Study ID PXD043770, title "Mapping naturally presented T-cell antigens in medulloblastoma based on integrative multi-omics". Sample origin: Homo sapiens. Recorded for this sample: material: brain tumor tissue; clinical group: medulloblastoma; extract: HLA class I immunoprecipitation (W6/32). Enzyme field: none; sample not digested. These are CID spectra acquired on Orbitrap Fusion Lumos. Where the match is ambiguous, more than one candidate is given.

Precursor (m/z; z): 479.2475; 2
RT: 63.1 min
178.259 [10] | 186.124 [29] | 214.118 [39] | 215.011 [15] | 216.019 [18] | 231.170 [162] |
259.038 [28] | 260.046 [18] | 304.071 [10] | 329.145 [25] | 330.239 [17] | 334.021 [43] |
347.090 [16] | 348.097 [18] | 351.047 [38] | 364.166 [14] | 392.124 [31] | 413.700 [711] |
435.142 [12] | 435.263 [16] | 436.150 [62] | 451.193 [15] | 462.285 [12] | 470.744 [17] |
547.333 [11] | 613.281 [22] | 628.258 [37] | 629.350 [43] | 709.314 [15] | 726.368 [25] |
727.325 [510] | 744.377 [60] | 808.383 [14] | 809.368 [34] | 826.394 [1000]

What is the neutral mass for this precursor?
956.480 Da; that is (m/z − 1.00728) times 2.

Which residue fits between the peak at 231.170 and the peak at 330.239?
The match is valine (V): gap 99.069, residue mass 99.068.

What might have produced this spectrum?
* NVDPDSVVL, 0.99

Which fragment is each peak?
231.170 → y2
330.239 → y3
629.350 → y6
744.377 → y7
214.118 → b2
329.145 → b3
628.258 → b6
727.325 → b7
826.394 → b8
726.368 → y7-H2O
709.314 → b7-H2O
808.383 → b8-H2O
809.368 → b8-NH3
186.124 → a2

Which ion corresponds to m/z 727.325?
m/z 727.325 is b7: the first 7 residues (NVDPDSV), charge 1+.

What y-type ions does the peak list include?
y2, y3, y6 and y7.